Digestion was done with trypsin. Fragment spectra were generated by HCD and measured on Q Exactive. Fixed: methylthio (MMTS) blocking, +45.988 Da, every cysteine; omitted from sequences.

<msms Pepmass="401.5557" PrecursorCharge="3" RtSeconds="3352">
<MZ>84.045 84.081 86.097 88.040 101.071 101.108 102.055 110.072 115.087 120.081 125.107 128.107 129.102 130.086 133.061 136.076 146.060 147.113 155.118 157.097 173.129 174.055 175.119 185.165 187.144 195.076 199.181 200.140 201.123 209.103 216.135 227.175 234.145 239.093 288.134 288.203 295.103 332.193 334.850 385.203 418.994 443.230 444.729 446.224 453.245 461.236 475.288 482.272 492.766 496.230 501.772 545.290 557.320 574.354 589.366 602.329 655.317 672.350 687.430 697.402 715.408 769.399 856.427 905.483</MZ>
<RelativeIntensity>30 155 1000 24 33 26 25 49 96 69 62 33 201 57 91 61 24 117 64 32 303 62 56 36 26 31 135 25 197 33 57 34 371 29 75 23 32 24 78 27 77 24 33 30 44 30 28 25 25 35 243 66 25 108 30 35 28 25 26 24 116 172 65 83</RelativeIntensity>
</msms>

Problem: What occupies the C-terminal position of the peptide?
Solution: Lysine, i.e. K.

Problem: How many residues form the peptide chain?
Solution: 10 amino acid residues.

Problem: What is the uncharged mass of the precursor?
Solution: 1201.645 Da [(m/z − 1.00728) × 3].

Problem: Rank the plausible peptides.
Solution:
1) LSPW(kyn)IRPDSK (confidence 90%)

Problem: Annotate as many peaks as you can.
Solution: immonium K-NH3 84.081, immonium L/I 86.097, immonium D 88.040, immonium K 101.108, y1-H2O 129.102, y1-NH3 130.086, y1 147.113, a2 173.129, b2 201.123, y2-H2O 216.135, y2 234.145, internal PW(kyn) 288.134, y8 3+ 334.850, y7-NH3 2+ 444.729, y4 446.224, y7 2+ 453.245, internal IRPD 482.272, y8-H2O 2+ 492.766, y8 2+ 501.772, y9 2+ 545.290, internal PW(kyn)IR 557.320, y5 602.329, y6-H2O 697.402, y6 715.408, internal PW(kyn)IRPD 769.399, y7 905.483